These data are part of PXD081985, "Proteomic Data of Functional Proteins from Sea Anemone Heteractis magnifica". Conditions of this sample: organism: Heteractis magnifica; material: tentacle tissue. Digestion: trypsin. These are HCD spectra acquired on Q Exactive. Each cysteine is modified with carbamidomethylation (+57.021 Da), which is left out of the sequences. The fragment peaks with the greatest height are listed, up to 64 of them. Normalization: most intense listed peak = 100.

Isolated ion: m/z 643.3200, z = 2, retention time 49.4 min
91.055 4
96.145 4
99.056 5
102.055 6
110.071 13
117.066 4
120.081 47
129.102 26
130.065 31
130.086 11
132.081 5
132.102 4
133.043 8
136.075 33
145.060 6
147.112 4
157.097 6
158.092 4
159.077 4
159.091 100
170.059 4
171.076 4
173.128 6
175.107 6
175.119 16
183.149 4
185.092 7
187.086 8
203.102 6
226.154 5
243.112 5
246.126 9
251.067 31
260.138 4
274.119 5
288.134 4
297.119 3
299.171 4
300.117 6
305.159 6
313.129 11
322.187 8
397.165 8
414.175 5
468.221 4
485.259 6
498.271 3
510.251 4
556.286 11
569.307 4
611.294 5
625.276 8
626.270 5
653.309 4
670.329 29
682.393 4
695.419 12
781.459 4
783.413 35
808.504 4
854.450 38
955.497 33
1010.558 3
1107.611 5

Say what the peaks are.
175.119  y1 +R
322.187  y2 +F
556.286  y4 +AY
670.329  y5 +N
783.413  y6 +L
854.450  y7 +A
955.497  y8 +T
145.060  b2 +GS
158.092  y1-NH3
305.159  y2-NH3
468.221  y3-NH3
653.309  y5-NH3
313.129  b3-H2O
414.175  b4-H2O
117.066  a2
260.138  internal WT-CO
274.119  internal SW
288.134  internal WT
299.171  internal ALN
120.081  Imm-F
136.075  Imm-Y
159.091  Imm-W

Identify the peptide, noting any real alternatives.
- GSWTALNAYFR (99%)

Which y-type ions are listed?
y1, y2, y4, y5, y6, y7 and y8.

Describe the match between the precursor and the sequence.
We calculate m/z 643.3198, so the error is +0.3 ppm.

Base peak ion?
m/z: 159.091 | Ion: Imm-W | Description: the immonium ion of tryptophan

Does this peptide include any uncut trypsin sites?
The peptide contains none.